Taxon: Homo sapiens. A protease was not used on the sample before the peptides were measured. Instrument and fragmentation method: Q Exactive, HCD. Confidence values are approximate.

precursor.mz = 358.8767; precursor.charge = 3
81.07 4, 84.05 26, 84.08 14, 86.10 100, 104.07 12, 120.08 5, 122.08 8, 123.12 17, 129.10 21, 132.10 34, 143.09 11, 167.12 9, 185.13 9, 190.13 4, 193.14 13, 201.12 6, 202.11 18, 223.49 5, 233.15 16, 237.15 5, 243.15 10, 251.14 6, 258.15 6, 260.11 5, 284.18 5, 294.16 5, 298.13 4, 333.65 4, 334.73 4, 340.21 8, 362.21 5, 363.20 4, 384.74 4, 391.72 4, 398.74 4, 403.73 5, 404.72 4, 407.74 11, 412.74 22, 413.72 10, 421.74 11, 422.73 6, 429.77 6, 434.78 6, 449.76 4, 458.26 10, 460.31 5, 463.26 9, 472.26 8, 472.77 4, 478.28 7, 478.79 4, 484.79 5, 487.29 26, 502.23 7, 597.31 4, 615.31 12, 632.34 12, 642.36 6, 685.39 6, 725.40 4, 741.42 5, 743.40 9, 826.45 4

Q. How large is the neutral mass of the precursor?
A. Multiplying (m/z − 1.00728) by 3 gives a neutral mass of 1073.608 Da.

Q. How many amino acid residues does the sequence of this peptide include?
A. Peptide length = 9 residues.

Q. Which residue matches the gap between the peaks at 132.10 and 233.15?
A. The two peaks differ by 101.05; this matches threonine (T), residue mass 101.05.

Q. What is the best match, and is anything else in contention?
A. TDREIKVTL
P(correct): 99%

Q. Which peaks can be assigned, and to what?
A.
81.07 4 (n/a), 84.05 26 (imm. E-H2O), 84.08 14 (imm. K-NH3), 86.10 100 (imm. L/I), 104.07 12 (n/a), 120.08 5 (n/a), 122.08 8 (n/a), 123.12 17 (n/a), 129.10 21 (n/a), 132.10 34 (y(1)), 143.09 11 (n/a), 167.12 9 (n/a), 185.13 9 (n/a), 190.13 4 (n/a), 193.14 13 (n/a), 201.12 6 (internal VT), 202.11 18 (n/a), 223.49 5 (n/a), 233.15 16 (y(2)), 237.15 5 (n/a), 243.15 10 (n/a), 251.14 6 (n/a), 258.15 6 (n/a), 260.11 5 (n/a), 284.18 5 (n/a), 294.16 5 (n/a), 298.13 4 (n/a), 333.65 4 (n/a), 334.73 4 (n/a), 340.21 8 (n/a), 362.21 5 (n/a), 363.20 4 (b(6)-H2O^2+), 384.74 4 (n/a), 391.72 4 (n/a), 398.74 4 (n/a), 403.73 5 (n/a), 404.72 4 (n/a), 407.74 11 (n/a), 412.74 22 (b(7)-H2O^2+), 413.72 10 (n/a), 421.74 11 (b(7)^2+), 422.73 6 (n/a), 429.77 6 (y(7)^2+), 434.78 6 (n/a), 449.76 4 (n/a), 458.26 10 (n/a), 460.31 5 (y(4)), 463.26 9 (b(8)-H2O^2+), 472.26 8 (b(8)^2+), 472.77 4 (n/a), 478.28 7 (y(8)-H2O^2+), 478.79 4 (n/a), 484.79 5 (n/a), 487.29 26 (y(8)^2+), 502.23 7 (b(4)), 597.31 4 (b(5)-H2O), 615.31 12 (b(5)), 632.34 12 (n/a), 642.36 6 (n/a), 685.39 6 (n/a), 725.40 4 (n/a), 741.42 5 (n/a), 743.40 9 (b(6)), 826.45 4 (n/a)

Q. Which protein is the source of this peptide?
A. Cyclin-dependent kinase 4 (CDK4, P11802), residues 83 to 91.

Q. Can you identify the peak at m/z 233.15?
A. Identity of m/z 233.15: y(2) - the last 2 residues (TL), charge 1+.

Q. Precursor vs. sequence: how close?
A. That is an error of +0.2 ppm, since the calculated m/z is 358.8766.